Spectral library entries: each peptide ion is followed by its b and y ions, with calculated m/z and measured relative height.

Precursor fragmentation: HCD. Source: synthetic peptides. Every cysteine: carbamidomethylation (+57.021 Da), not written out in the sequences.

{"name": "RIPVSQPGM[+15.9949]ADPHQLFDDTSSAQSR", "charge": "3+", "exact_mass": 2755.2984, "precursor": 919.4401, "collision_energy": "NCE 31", "ms2": [[175.119, 8, "y1"], [262.151, 4, "y2"], [270.192, 8, "b2"], [390.210, 3, "y3"], [461.247, 3, "y4"], [466.314, 6, "b4"], [548.279, 6, "y5"], [553.346, 2, "b5"], [635.311, 10, "y6"], [677.815, 2, "y12^2+"], [681.404, 26, "b6"], [701.848, 14, "b13^2+"], [736.358, 33, "y7"], [746.345, 29, "y13^2+"], [765.878, 18, "b14^2+"], [794.871, 100, "y14^2+"], [822.420, 6, "b15^2+"], [835.478, 2, "b8"], [851.385, 27, "y8"], [852.385, 10, "y15^2+"], [895.954, 1, "b16^2+"], [953.467, 2, "b17^2+"], [966.412, 30, "y9"], [982.514, 2, "b9"], [1010.981, 3, "b18^2+"], [1038.458, 3, "y19^2+"], [1053.551, 2, "b10"], [1113.481, 51, "y10"], [1168.578, 86, "b11"], [1226.565, 51, "y11"], [1354.623, 31, "y12"], [1402.690, 2, "b13"], [1491.682, 3, "y13"], [1588.735, 6, "y14"]]}

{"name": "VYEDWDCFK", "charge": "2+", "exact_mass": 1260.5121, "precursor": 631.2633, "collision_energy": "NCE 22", "ms2": [[147.113, 4, "y1"], [263.139, 70, "b2"], [294.181, 3, "y2"], [392.182, 12, "b3"], [454.212, 6, "y3"], [500.197, 3, "y7^2+"], [507.209, 7, "b4"], [569.239, 14, "y4"], [581.729, 25, "y8^2+"], [693.288, 3, "b5"], [755.318, 15, "y5"], [808.315, 1, "b6"], [870.345, 35, "y6"], [999.388, 100, "y7"], [1162.451, 19, "y8"]]}

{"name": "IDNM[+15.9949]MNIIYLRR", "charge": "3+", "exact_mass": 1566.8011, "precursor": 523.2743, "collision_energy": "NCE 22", "ms2": [[229.118, 15, "b2"], [343.161, 2, "b3"], [474.293, 4, "y7^2+"], [490.197, 1, "b4"], [539.813, 10, "y8^2+"], [613.331, 8, "y9^2+"], [670.352, 65, "y10^2+"], [727.866, 100, "y11^2+"]]}

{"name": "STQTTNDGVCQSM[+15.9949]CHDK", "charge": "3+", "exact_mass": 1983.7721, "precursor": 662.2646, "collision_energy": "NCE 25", "ms2": [[147.113, 1, "y1"], [189.087, 29, "b2"], [262.140, 2, "y2"], [317.146, 6, "b3"], [397.152, 2, "y6^2+"], [399.199, 1, "y3"], [418.193, 7, "b4"], [541.197, 10, "y8^2+"], [559.229, 2, "y4"], [590.731, 2, "y9^2+"], [619.242, 15, "y10^2+"], [676.755, 10, "y11^2+"], [733.776, 25, "y12^2+"], [784.300, 48, "y13^2+"], [793.297, 5, "y6"], [834.824, 100, "y14^2+"], [898.853, 48, "y15^2+"], [921.355, 3, "y7"], [1081.386, 7, "y8"], [1237.476, 2, "y10"], [1352.503, 1, "y11"]]}

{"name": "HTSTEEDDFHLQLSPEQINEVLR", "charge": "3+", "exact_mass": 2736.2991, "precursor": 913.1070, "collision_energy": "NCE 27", "ms2": [[175.119, 7, "y1"], [239.114, 70, "b2"], [387.271, 4, "y3"], [427.194, 4, "b4"], [549.301, 11, "y9^2+"], [592.817, 7, "y10^2+"], [600.234, 48, "b10^2+"], [630.357, 11, "y5"], [656.776, 37, "b11^2+"], [720.805, 81, "b12^2+"], [777.347, 44, "b13^2+"], [800.306, 7, "b7"], [820.863, 37, "b14^2+"], [838.460, 15, "y14^2+"], [869.389, 4, "b15^2+"], [871.500, 7, "y7"], [911.994, 33, "y15^2+"], [915.333, 33, "b8"], [969.508, 7, "y16^2+"], [1062.401, 22, "b9"], [1091.542, 4, "y18^2+"], [1097.595, 100, "y9"], [1184.627, 81, "y10"], [1199.460, 7, "b10"], [1250.104, 56, "y21^2+"], [1297.711, 48, "y11"], [1300.627, 37, "y22^2+"], [1425.770, 33, "y12"], [1538.854, 19, "y13"], [1675.913, 7, "y14"]]}

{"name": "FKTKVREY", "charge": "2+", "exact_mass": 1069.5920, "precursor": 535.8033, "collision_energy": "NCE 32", "ms2": [[182.081, 10, "y1"], [276.171, 30, "b2"], [377.218, 7, "b3"], [380.745, 2, "b6^2+"], [398.222, 5, "y6^2+"], [445.266, 7, "b7^2+"], [462.269, 29, "y7^2+"], [467.225, 5, "y3"], [566.293, 14, "y4"], [694.388, 22, "y5"], [795.436, 100, "y6"], [923.531, 3, "y7"]]}

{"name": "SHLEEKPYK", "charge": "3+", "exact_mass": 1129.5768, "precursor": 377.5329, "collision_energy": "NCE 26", "ms2": [[147.113, 34, "y1"], [204.118, 26, "y3^2+"], [225.098, 91, "b2"], [268.166, 36, "y4^2+"], [310.176, 30, "y2"], [332.687, 16, "y5^2+"], [338.182, 44, "b3"], [362.685, 3, "b6^2+"], [397.208, 5, "y6^2+"], [407.229, 100, "y3"], [411.211, 6, "b7^2+"], [453.750, 33, "y7^2+"], [467.225, 40, "b4"], [492.743, 13, "b8^2+"], [522.280, 18, "y8^2+"], [535.324, 7, "y4"], [596.267, 28, "b5"], [664.366, 14, "y5"], [724.362, 3, "b6"], [793.409, 16, "y6"]]}

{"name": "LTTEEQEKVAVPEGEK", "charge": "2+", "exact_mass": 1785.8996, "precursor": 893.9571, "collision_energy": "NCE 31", "ms2": [[147.113, 7, "y1"], [215.139, 5, "b2"], [276.155, 3, "y2"], [333.177, 23, "y3"], [445.229, 3, "b4"], [462.219, 5, "y4"], [559.272, 100, "y5"], [574.272, 3, "b5"], [658.341, 10, "y6"], [671.846, 3, "y12^2+"], [702.330, 4, "b6"], [729.378, 14, "y7"], [736.367, 3, "y13^2+"], [786.891, 8, "y14^2+"], [828.446, 11, "y8"], [831.373, 5, "b7"], [837.415, 4, "y15^2+"], [956.541, 9, "y9"], [959.468, 3, "b8"], [1058.536, 9, "b9"], [1085.584, 6, "y10"], [1129.573, 9, "b10"], [1213.642, 3, "y11"], [1228.642, 9, "b11"], [1342.685, 3, "y12"], [1471.728, 1, "y13"], [1572.775, 2, "y14"]]}

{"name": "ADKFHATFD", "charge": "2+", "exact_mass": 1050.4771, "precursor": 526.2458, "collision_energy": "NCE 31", "ms2": [[134.045, 21, "y1"], [187.071, 25, "b2"], [281.113, 100, "y2"], [300.150, 9, "b5^2+"], [315.166, 5, "b3"], [335.669, 19, "b6^2+"], [382.161, 12, "y3"], [386.193, 49, "b7^2+"], [433.214, 32, "y7^2+"], [453.198, 9, "y4"], [459.727, 35, "b8^2+"], [462.235, 13, "b4"], [490.727, 26, "y8^2+"], [590.257, 16, "y5"], [599.294, 35, "b5"], [670.331, 26, "b6"], [737.325, 15, "y6"], [771.378, 47, "b7"], [865.420, 19, "y7"], [918.447, 5, "b8"], [980.447, 9, "y8"]]}